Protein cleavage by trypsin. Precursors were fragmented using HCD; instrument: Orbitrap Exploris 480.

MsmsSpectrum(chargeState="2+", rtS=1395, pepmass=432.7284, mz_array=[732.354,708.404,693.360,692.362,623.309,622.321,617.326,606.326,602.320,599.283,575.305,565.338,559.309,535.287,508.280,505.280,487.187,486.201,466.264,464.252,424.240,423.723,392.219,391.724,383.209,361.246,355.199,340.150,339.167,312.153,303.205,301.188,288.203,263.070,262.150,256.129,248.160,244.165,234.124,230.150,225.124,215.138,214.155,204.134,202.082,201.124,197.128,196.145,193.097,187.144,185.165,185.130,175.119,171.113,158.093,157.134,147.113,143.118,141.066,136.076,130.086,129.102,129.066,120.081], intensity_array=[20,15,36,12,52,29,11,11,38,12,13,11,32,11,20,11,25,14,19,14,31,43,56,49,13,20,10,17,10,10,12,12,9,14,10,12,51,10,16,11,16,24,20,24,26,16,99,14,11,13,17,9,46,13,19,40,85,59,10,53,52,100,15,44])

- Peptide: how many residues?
  Peptide length = 7 residues.

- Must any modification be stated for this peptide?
  Yes, namely oxidation on M4.

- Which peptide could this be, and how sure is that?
  1. QLDM[Oxidation]LTK: secure

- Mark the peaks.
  [(129.102, "y1-18"), (130.086, "y1-17"), (147.113, "y1"), (214.155, "a2"), (225.124, "b2-17"), (230.150, "y2-18"), (248.160, "y2"), (339.167, "b3-18"), (340.150, "b3-17"), (361.246, "y3"), (423.723, "parent-18^2+"), (486.201, "b4-18"), (487.187, "b4-17"), (508.280, "y4"), (559.309, "y5-64"), (599.283, "b5-18"), (623.309, "y5")]